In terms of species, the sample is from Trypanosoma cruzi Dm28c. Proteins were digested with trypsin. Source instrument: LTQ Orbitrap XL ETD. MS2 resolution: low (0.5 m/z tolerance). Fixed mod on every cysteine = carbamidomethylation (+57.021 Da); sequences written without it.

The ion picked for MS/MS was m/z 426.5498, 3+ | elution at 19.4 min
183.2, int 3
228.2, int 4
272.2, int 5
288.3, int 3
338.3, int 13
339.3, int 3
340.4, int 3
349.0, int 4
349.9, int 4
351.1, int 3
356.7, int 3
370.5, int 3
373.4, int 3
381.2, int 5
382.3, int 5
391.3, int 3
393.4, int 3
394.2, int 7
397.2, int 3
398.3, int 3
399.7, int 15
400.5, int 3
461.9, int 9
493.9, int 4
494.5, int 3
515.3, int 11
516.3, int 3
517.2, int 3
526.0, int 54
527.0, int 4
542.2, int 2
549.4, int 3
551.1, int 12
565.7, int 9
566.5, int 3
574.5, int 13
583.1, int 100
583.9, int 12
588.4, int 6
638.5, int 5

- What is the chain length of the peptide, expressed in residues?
  Residues: 10.

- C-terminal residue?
  Arginine, symbol R.

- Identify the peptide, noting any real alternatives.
  LNKPM[Oxidation]ENM[Oxidation]LR [0.95]

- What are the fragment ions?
  583.1 -> y9^2, 526.0 -> y8^2, 338.3 -> b3-H2O, 461.9 -> y7^2, 228.2 -> b2, 288.3 -> y2, 549.4 -> y4

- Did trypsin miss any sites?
  Count: 0.

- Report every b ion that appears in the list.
  b2.

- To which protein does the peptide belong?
  60S ribosomal protein L7 (TCDM_01378, V5DR72), residues 119 to 128.